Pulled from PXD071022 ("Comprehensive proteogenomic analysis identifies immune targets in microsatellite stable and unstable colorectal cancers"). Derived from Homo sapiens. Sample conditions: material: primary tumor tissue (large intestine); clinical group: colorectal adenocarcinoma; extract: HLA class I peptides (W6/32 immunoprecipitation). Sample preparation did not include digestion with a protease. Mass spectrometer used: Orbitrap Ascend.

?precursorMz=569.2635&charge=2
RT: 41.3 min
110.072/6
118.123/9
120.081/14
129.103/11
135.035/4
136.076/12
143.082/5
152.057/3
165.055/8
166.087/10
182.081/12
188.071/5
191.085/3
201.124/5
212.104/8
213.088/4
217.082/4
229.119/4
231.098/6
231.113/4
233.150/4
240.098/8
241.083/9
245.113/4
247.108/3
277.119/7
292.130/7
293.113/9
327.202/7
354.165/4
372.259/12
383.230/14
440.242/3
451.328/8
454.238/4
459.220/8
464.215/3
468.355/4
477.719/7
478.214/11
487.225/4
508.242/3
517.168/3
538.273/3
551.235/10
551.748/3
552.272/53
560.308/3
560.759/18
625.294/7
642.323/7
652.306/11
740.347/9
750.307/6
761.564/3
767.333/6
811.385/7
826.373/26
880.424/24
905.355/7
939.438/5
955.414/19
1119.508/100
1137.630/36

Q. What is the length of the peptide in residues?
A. The peptide is 9 residues long.

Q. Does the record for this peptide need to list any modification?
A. No reportable modification.

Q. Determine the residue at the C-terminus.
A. Phenylalanine, F.

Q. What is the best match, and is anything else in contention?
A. QEIDRSNEF (99%)

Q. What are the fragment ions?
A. 120.081 (imm(F)), 166.087 (y1), 240.098 (b2-H2O), 241.083 (b2-NH3), 277.119 (y2-H2O), 354.165 (b3-NH3), 477.719 (b8-H2O++), 478.214 (b8-NH3++), 487.225 (int. RSNE), 625.294 (b5-NH3), 642.323 (b5), 652.306 (y5), 750.307 (y6-NH3), 767.333 (y6), 826.373 (b7-NH3), 880.424 (y7), 955.414 (b8-NH3)